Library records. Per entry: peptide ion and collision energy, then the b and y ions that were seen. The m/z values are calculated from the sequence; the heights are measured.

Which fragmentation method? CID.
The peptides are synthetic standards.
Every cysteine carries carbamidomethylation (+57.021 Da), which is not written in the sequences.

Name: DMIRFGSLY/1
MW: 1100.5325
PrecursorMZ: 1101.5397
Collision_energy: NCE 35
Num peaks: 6
516.260 5 b4
742.388 2 y6
807.382 3 b7
855.472 4 y7
920.466 11 b8
986.513 100 y8

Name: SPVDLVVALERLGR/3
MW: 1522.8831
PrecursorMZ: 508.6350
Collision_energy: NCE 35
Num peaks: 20
175.119 1 y1
185.092 7 b2
251.166 2 y4++
284.160 7 b3
315.688 1 y5++
345.224 2 y3
372.230 4 y6++
399.187 9 b4
407.748 10 y7++
457.283 21 y8++
501.326 1 y4
563.359 32 y10++
590.340 1 b11++
611.340 4 b6
620.872 100 y11++
630.368 2 y5
670.406 77 y12++
675.393 1 b13++
710.408 1 b7
718.933 9 y13++

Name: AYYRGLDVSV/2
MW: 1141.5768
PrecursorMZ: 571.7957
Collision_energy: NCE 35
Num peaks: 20
205.118 46 y2
235.108 6 b2
304.187 6 y3
398.171 1 b3
419.214 9 y4
420.206 4 b7++
454.745 17 y8++
469.740 21 b8++
513.256 91 b9++
532.298 4 y5
536.277 5 y9++
554.272 41 b4
589.319 3 y6
611.294 2 b5
724.378 27 b6
745.420 5 y7
839.405 23 b7
908.484 21 y8
938.473 100 b8
1025.505 16 b9

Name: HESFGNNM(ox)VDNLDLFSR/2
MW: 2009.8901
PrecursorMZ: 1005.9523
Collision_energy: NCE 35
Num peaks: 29
354.141 4 b3
409.219 13 y3
501.209 4 b4
522.303 61 y4
539.780 9 y9++
637.330 26 y5
672.274 9 b6
750.414 13 y6
786.317 9 b7
829.386 4 y14++
864.457 100 y7
872.902 4 y15++
933.352 9 b8
937.423 9 y16++
979.484 48 y8
1032.420 9 b9
1078.553 26 y9
1147.447 48 b10
1225.588 13 y10
1261.490 4 b11
1339.631 13 y11
1374.574 9 b12
1453.674 9 y12
1489.601 35 b13
1510.695 22 y13
1602.685 9 b14
1657.764 17 y14
1744.796 39 y15
1749.754 9 b15

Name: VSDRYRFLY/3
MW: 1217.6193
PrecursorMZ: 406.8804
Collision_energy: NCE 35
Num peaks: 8
182.081 5 y1
187.108 2 b2
389.204 2 b6++
459.253 2 y6++
462.738 2 b7++
516.767 21 y7++
519.280 27 b8++
560.283 100 y8++